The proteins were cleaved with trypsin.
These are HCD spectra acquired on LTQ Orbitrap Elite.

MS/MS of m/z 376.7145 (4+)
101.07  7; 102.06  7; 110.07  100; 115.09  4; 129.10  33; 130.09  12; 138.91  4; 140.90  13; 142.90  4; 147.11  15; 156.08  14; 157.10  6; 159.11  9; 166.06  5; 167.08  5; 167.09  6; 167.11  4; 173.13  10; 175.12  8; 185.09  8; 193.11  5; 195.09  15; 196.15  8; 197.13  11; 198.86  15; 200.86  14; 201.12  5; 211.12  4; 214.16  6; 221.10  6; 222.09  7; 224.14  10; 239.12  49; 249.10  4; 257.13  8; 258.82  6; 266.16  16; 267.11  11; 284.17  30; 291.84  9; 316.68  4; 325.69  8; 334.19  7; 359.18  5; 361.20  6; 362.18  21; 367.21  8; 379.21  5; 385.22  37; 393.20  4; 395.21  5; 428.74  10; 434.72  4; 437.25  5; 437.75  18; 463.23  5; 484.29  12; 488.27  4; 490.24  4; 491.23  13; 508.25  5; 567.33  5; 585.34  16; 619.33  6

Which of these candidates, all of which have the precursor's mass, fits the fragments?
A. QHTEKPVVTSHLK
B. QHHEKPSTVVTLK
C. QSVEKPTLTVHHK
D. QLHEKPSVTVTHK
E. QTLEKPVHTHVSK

D, sequence QLHEKPSVTVTHK.

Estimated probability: 99%
Peak assignments: 110.07 imm(H), 239.12 internal-TH, 385.22 y3, 129.10 y1-H2O, 284.17 y2, 362.18 b3-NH3, 266.16 y2-H2O, 585.34 y5, 147.11 y1, 491.23 b4-NH3, 130.09 y1-NH3, 484.29 y4, 267.11 internal-HE, 173.13 internal-VT-CO, 224.14 b2-H2O, 185.09 internal-PS, 367.21 b6^2, 102.06 imm(E), 101.07 a1, 157.10 internal-PS-CO, 361.20 b3-H2O, 214.16 a2, 221.10 internal-TH-H2O, 619.33 b5-NH3, 567.33 y5-H2O, 379.21 b3, 508.25 b4, 201.12 internal-VT, 193.11 y3^2, 167.08 internal-PS-H2O, 395.21 internal-HEK, 249.10 internal-HE-H2O, 211.12 internal-TH-CO, 490.24 b4-H2O